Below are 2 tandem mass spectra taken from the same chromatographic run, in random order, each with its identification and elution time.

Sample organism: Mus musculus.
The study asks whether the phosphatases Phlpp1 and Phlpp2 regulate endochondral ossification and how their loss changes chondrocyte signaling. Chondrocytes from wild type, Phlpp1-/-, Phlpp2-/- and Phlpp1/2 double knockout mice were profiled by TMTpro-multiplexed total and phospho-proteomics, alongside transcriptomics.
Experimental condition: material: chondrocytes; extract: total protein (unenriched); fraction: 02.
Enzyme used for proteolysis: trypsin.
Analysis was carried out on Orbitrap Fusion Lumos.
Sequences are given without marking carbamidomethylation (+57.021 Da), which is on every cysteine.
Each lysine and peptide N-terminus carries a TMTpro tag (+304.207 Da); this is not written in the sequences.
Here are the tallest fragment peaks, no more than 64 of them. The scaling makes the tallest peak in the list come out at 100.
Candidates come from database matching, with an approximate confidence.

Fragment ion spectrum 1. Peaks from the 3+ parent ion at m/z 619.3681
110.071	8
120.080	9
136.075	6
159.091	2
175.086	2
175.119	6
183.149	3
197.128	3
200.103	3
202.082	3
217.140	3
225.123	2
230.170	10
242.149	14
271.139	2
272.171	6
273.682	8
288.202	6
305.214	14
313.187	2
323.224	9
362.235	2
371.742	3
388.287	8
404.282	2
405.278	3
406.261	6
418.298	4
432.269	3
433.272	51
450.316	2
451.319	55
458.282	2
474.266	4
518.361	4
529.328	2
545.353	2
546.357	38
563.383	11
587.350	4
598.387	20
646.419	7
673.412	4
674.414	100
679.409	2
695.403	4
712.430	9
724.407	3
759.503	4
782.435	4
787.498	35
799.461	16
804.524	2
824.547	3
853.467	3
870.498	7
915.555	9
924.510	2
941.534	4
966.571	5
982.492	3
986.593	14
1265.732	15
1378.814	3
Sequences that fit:
* QLQLQAASNFK 99%
Explained peaks:
- 451.319: y1
- 598.387: y2
- 712.430: y3
- 799.461: y4
- 870.498: y5
- 941.534: y6
- 433.272: b1
- 546.357: b2
- 674.414: b3
- 787.498: b4
- 915.555: b5
- 986.593: b6
- 695.403: y3-NH3
- 782.435: y4-NH3
- 853.467: y5-NH3
- 924.510: y6-NH3
- 529.328: b2-NH3
- 405.278: a1
- 518.361: a2
- 646.419: a3
- 759.503: a4
- 200.103: int(QA)
- 202.082: int(SN)
- 242.149: int(LQ)
- 271.139: int(QAA)
- 313.187: int(LQA)
- 120.080: immonium F
- 305.214: whole tag
Eluted at 82.9 min

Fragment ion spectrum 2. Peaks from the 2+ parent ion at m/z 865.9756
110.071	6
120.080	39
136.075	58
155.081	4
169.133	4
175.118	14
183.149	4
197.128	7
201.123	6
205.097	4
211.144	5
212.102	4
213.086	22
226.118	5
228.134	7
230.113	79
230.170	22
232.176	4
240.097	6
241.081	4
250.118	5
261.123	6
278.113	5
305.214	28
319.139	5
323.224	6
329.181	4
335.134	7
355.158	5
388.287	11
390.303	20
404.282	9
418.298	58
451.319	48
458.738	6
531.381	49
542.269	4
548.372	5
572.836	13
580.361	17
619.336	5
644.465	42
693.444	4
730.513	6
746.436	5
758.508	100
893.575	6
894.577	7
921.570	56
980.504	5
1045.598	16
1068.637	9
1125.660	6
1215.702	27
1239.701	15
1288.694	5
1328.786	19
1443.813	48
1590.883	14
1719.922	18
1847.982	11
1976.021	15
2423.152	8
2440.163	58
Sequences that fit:
* ILLNYFGNYVPN 99%
Explained peaks:
- 230.113: y2
- 329.181: y3
- 418.298: b1
- 531.381: b2
- 644.465: b3
- 758.508: b4
- 921.570: b5
- 1068.637: b6
- 1125.660: b7
- 1239.701: b8
- 212.102: y2-H2O
- 213.086: y2-NH3
- 390.303: a1
- 730.513: a4
- 893.575: a5
- 169.133: int(VP-CO)
- 197.128: int(VP)
- 205.097: int(FG)
- 228.134: int(LN)
- 250.118: int(NY-CO)
- 278.113: int(NY)
- 319.139: int(FGN)
- 335.134: int(GNY)
- 120.080: immonium F
- 136.075: immonium Y
- 305.214: whole tag
Eluted at 125.0 min